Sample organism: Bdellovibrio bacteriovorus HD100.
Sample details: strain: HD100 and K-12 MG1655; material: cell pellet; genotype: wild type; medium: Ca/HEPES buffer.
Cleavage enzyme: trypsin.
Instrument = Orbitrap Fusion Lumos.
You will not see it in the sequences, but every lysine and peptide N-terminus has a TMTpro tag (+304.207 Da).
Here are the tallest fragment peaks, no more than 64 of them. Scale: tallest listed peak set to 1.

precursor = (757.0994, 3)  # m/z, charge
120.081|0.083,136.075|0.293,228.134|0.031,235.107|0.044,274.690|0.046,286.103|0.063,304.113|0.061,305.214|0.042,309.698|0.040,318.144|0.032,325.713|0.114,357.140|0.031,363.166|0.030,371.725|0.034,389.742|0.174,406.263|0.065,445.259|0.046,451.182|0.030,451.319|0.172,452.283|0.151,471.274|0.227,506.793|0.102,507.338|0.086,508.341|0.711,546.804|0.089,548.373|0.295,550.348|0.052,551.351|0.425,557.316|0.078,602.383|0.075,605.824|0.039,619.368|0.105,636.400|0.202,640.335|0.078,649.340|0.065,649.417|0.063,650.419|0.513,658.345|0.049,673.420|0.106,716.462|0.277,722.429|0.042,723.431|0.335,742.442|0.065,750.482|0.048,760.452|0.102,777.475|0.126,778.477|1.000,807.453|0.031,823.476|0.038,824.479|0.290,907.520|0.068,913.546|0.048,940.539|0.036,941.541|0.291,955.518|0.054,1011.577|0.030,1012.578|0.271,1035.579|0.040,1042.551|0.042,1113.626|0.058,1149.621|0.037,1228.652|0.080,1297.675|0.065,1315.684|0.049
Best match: TPVASFQGGFASVPAPK (confident, 99%)
Calculated monoisotopic mass: 2268.2763 Da | Error: +0.0 ppm | Residues the ladder does not order: P2-V3, F10-V13, P14-A15
Peak identities: F immonium at 120.081, y2++ at 274.690, intact tag at 305.214, b1 at 406.263, y1 at 451.319, y2 at 548.373, b3 at 602.383, b4 at 673.420, y4 at 716.462, b5-H2O at 742.442, b5 at 760.452, b6 at 907.520, b7 at 1035.579, b9 at 1149.621
Another precursor seems to contribute: FVVQYATDSMTSQGK (3+), giving y2 at 508.341, b2 at 551.351, y3 at 636.400, b3 at 650.419, y4 at 723.431, b4 at 778.477, y5 at 824.479, b5 at 941.541, y6 at 955.518, b6 at 1012.578, y7 at 1042.551, b7 at 1113.626, b8 at 1228.652, b9 at 1315.684